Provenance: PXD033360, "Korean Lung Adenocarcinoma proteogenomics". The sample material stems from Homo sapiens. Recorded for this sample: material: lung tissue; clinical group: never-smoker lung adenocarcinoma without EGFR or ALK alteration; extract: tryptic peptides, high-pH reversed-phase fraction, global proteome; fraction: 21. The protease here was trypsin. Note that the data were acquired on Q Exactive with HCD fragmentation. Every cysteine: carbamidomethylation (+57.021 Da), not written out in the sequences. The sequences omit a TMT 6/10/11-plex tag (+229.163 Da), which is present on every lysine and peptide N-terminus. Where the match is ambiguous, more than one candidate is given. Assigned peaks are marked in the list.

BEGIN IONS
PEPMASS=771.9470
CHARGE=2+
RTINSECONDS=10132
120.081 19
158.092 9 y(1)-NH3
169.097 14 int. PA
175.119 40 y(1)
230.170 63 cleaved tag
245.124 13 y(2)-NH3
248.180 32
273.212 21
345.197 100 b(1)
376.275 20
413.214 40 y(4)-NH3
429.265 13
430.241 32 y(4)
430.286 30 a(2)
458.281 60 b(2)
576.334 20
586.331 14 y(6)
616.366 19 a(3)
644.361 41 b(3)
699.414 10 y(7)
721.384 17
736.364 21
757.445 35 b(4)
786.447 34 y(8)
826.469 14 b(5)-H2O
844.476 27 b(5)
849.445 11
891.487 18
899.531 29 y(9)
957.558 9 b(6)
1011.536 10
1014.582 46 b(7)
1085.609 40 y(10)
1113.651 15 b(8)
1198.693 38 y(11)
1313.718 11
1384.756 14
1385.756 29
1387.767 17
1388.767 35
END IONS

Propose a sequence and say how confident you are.
DIWLSLGVPASR
Probability correct: 0.99